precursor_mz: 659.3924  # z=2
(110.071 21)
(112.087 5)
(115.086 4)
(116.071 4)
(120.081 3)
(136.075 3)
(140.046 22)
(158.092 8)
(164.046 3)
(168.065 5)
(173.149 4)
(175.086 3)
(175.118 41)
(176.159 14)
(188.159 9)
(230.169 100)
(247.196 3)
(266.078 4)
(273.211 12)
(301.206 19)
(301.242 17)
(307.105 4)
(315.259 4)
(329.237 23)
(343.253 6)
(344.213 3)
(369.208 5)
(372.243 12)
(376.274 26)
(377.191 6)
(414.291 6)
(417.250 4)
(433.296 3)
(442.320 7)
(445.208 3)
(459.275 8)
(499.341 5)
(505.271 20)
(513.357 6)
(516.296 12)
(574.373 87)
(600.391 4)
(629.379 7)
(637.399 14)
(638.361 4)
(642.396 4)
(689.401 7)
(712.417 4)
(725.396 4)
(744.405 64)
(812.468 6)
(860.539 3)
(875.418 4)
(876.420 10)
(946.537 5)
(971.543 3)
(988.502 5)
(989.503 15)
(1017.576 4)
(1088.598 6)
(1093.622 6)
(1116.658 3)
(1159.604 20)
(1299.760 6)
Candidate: (tmt)-AASGIDPTK(tmt)
How sure: firm, 99%
Mods: a TMT 6/10/11-plex tag on the N-terminus and a TMT 6/10/11-plex tag on K9 | Elemental formula: C52[13C]8H102N12[15N]2O18 | Theoretical neutral mass: 1316.7706 Da | Error: -0.2 ppm | Bond coverage: 7 of 8 | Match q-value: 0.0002 | Organism: Nematostella vectensis | Neutral mass: 1316.770 Da | Stretches of unproven order: P7-T8
Fragment assignments: 376.274 = y1 | 574.373 = y3 | 689.401 = y4 | 946.537 = y7 | 1017.576 = y8 | 301.206 = b1 | 372.243 = b2 | 459.275 = b3 | 516.296 = b4 | 629.379 = b5 | 744.405 = b6 | 273.211 = a1 | 230.169 = whole tag

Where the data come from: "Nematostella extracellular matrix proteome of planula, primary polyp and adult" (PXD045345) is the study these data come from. The sample was obtained from Nematostella vectensis. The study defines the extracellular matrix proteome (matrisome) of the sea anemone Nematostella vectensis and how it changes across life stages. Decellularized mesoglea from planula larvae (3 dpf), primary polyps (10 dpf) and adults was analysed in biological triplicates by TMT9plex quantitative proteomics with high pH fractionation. The sample: material: decellularized mesoglea (extracellular matrix). Protease for the digest: trypsin. Instrument: Q Exactive.